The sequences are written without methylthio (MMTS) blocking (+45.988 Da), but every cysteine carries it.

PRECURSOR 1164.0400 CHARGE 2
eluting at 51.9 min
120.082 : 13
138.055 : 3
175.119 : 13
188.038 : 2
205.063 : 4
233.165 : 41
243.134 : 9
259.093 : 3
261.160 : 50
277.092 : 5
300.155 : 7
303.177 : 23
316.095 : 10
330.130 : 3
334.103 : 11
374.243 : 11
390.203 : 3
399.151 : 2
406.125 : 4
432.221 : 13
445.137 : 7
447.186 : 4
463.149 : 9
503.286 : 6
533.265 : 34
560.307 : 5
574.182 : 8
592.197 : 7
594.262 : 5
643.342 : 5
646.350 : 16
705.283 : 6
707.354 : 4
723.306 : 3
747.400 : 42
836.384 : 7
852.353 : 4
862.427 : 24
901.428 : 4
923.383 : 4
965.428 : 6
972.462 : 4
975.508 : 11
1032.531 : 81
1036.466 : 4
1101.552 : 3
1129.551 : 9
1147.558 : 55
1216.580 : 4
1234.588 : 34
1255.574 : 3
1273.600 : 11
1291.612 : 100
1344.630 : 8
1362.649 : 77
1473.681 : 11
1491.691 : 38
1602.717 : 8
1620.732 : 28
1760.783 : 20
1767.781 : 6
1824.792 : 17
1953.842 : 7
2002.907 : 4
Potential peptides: {"FIIEGM(ox)EEAGSN(deam)GLDTLTEQR": 0.99}
Monoisotopic mass: 2326.0635 Da
Intensity explained: 90%
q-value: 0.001
Order not shown by the fragments: F1-I2
Peak labels: 120.082 imm(F) | 175.119 y1 | 205.063 internal GM(ox) | 233.165 a2 | 243.134 internal IE | 259.093 internal EE | 261.160 b2 | 300.155 internal IEG | 303.177 y2 | 330.130 internal EEA | 374.243 b3 | 406.125 internal M(ox)EE | 432.221 y3 | 463.149 internal EGM(ox)E | 503.286 b4 | 533.265 y4 | 560.307 b5 | 643.342 b6-CH4SO | 646.350 y5 | 747.400 y6 | 836.384 b7 | 862.427 y7 | 901.428 b8-CH4SO | 965.428 b8 | 972.462 b9-CH4SO | 975.508 y8 | 1032.531 y9 | 1036.466 b9 | 1129.551 y10-H2O | 1147.558 y10 | 1216.580 y11-H2O | 1234.588 y11 | 1273.600 y12-H2O | 1291.612 y12 | 1344.630 y13-H2O | 1362.649 y13 | 1473.681 y14-H2O | 1491.691 y14 | 1602.717 y15-H2O | 1620.732 y15 | 1760.783 y17-CH4SO | 1767.781 y16 | 1824.792 y17 | 1953.842 y18 | 2002.907 y19-CH4SO

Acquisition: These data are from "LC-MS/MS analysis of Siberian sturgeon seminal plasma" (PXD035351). The sample derives from Acipenser baerii. Proteomic characterisation of seminal plasma from mature male Siberian sturgeon after hormone-induced spermiation, combining gel-free LC-MS/MS with 2DE and blue native/SDS-PAGE. There are no experimental groups; six males were sampled and each sample was acquired over several MS1 scan ranges. Recorded for this sample: material: seminal plasma; treatment: LH-RH injection. Enzyme used for proteolysis: trypsin. Measurements were performed with Orbitrap Exploris 480 as the instrument.